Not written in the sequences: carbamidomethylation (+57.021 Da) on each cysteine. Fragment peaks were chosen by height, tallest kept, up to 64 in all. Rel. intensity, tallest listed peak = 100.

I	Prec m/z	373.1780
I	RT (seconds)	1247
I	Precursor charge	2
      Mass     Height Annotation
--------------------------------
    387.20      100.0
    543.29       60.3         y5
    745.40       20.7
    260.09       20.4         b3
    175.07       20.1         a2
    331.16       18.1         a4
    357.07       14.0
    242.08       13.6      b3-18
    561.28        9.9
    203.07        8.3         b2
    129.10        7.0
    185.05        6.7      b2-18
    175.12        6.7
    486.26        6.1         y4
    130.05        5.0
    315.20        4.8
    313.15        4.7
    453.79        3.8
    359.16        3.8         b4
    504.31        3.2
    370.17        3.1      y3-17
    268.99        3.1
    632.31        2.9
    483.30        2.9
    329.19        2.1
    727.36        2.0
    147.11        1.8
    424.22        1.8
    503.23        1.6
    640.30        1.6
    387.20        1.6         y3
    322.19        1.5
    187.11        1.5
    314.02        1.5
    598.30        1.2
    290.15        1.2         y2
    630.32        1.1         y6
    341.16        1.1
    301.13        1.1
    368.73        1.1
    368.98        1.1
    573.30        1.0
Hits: {"DSGVPDR": 0.99}
PTMs: none | Molecular formula: C29H48N10O13 | Calculated monoisotopic mass: 744.3402 Da | Precursor mass error: +1.6 ppm | Matched intensity: 44% | Bond coverage: 5 of 6 | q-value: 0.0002 | Residues whose order the peaks leave open: D6-R7

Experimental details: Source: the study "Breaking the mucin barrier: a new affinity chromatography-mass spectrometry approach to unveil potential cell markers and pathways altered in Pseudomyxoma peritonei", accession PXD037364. Organisms in this study: Homo sapiens and Trypanosoma cruzi cruzi. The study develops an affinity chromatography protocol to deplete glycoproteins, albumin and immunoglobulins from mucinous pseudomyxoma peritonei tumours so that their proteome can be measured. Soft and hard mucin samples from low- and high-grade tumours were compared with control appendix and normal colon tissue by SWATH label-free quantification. Proteins were proteolysed with trypsin. The spectra were recorded on TripleTOF 6600.